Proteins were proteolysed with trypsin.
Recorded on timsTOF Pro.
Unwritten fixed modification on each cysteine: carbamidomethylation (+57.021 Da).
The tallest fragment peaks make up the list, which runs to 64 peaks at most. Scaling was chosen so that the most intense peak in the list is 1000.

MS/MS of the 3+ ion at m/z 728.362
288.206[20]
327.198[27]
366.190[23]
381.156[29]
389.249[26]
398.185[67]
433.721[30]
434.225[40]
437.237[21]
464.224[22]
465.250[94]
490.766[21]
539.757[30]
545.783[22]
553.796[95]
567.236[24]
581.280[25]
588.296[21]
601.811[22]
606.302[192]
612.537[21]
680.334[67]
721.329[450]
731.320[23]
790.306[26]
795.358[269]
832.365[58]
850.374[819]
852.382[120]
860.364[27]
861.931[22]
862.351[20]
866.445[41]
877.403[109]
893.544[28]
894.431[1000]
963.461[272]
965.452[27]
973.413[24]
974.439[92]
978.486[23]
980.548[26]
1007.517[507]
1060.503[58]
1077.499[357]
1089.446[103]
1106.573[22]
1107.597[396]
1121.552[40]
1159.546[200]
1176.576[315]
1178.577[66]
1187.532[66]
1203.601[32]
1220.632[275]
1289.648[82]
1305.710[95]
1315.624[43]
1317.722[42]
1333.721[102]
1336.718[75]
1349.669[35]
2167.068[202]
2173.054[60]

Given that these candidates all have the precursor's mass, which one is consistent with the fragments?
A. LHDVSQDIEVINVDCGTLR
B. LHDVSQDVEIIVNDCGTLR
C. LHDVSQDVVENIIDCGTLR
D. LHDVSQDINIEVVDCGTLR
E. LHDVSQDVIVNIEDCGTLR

Answer E: LHDVSQDVIVNIEDCGTLR. The counts of b and y ions that match are 8 for A, 10 for B, 11 for C, 8 for D and 19 for E.

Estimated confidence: 99%
Labelled peaks: 288.206 = y2, 389.249 = y3, 398.185 = b7++, 465.250 = b4, 553.796 = b10++, 588.296 = y5-H2O, 601.811 = b11-H2O++, 606.302 = y5, 680.334 = b6, 721.329 = y6, 795.358 = b7, 832.365 = y7-H2O, 850.374 = y7, 877.403 = b8-NH3, 894.431 = b8, 963.461 = y8, 1007.517 = b9, 1077.499 = y9, 1106.573 = b10, 1159.546 = y10-NH3, 1176.576 = y10, 1203.601 = b11-NH3, 1220.632 = b11, 1289.648 = y11, 1305.710 = a12, 1333.721 = b12